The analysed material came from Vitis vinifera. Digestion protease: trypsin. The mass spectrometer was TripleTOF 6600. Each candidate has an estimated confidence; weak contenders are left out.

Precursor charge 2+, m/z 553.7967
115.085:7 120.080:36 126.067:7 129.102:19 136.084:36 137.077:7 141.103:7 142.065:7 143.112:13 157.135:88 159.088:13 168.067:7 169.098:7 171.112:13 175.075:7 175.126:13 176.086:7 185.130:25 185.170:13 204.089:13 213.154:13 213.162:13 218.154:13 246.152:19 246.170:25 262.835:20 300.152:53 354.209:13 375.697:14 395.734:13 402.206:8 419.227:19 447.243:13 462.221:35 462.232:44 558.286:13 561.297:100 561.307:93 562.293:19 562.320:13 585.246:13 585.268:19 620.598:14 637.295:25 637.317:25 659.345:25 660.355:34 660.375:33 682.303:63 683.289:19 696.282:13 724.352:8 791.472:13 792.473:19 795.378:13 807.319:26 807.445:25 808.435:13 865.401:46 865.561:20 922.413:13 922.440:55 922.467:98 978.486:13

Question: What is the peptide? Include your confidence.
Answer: ALDFVVSEAR
How sure: 99%

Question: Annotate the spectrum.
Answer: 175.126 y1; 246.152 y2; 462.232 y4; 561.297 y5; 660.375 y6; 807.445 y7; 922.467 y8; 185.130 b2; 300.152 b3; 157.135 a2; 120.080 Imm-F; 562.293 y5 M+1; 808.435 y7 M+1